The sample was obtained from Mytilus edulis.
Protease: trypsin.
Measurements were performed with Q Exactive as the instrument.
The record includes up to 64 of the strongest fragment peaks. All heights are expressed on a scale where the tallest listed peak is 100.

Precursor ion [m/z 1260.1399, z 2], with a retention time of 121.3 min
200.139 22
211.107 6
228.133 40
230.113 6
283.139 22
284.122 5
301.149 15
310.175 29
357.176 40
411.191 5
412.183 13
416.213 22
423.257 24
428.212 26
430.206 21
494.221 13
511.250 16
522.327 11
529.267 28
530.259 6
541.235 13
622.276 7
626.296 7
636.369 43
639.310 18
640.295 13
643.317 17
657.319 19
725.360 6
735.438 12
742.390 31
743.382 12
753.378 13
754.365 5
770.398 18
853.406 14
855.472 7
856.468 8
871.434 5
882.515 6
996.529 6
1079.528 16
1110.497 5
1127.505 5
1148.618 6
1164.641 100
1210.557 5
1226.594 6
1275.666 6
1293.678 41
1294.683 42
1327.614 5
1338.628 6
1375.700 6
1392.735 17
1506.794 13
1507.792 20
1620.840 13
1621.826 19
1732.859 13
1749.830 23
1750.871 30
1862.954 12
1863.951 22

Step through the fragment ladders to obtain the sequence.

With m/z 1260.1399 and charge 2+, the precursor has a neutral mass of 2518.265 Da.

The y-ion series, read from the C-terminus, with a start of 19.018 (water plus a proton):
y2 310.175: +291.157 = a gap, perhaps K + Y
y3 423.257: +113.082 = L/I
y4 522.327: +99.070 = V
y5 636.369: +114.042 = N
y6 735.438: +99.069 = V
y7 882.515: +147.077 = F
y? 1164.641: +282.126 = a gap, not read here
y? 1293.678: +129.037 = E
y? 1392.735: +99.057 = V
y? 1506.794: +114.059 = N
y? 1620.840: +114.046 = N
y? 1862.954: +242.114 = a gap, perhaps E + L/I, or N + Q
The whole peptide (MH+) lies 656.32 above the last y ion, matching a gap, not read here

b-ion series, N-terminus onward, starting at 1.007 (a proton):
b2 228.133: +227.126 = a gap, perhaps A + R, or L/I + N, or Q + V
b3 357.176: +129.043 = E
b4 428.212: +71.036 = A
b5 529.267: +101.055 = T
b6 657.319: +128.052 = Q
b7 770.398: +113.079 = L/I
b? 1226.594: +456.196 = a gap, not read here

b 770.398 plus y 1620.840 differs from the neutral mass plus two protons by 129.04 = E

The steps fix [227.126]EATQLENNVE[282.126]FVNVL[291.157], where a mass stands for residues that they leave open. Any L could be I.

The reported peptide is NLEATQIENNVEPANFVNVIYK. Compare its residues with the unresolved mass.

- NL: calculated 227.127, observed 227.126
- PAN: calculated 282.133, observed 282.126
- YK: calculated 291.158, observed 291.157
Total: 2518.270 Da calculated, 2518.265 Da from the precursor.

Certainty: near certain
Fragment matches:
mz,ion
200.14,a2
211.11,b2-NH3
228.13,b2
230.11,TQ internal
283.14,PAN internal
301.15,ATQ internal
310.18,y2
357.18,b3
411.19,b4-NH3
412.18,EPAN internal
423.26,y3
428.21,b4
430.21,PANF internal
511.25,b5-H2O
522.33,y4
529.27,b5
636.37,y5
639.31,b6-H2O
640.30,b6-NH3
643.32,PANFVN internal
657.32,b6
735.44,y6
753.38,b7-NH3
770.40,b7
882.52,y7
1110.50,b10-NH3
1164.64,y10
1226.59,b11
1275.67,y11-H2O
1293.68,y11
1294.68,y11 isotope
1338.63,b12-NH3
1392.74,y12
1506.79,y13
1507.79,y13 isotope
1620.84,y14
1732.86,y15-NH3
1862.95,y16
1863.95,y16 isotope